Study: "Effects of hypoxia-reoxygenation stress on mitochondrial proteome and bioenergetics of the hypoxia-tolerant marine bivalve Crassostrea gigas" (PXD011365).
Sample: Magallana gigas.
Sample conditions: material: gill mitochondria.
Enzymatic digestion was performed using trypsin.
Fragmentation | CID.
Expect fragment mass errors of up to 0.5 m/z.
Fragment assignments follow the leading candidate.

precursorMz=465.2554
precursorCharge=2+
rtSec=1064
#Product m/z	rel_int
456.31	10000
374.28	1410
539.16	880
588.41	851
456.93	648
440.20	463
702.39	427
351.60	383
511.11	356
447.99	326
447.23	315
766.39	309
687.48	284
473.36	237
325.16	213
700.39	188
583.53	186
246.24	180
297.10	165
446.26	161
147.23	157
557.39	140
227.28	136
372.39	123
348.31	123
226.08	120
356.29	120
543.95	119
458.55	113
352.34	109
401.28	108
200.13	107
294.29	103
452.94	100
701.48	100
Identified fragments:
246.24	y2+
374.28	y3+
473.36	y4+
588.41	y5+
687.48	y6+
325.16	b3-NH3+
440.20	b4-NH3+
539.16	b5-NH3+
766.39	b7-NH3+
456.31	precursor-H2O++
Likeliest peptide: QNVDVQVK (very high, 99%)
Mods: none
Formula: C39H68N12O14
Intensity explained: 75%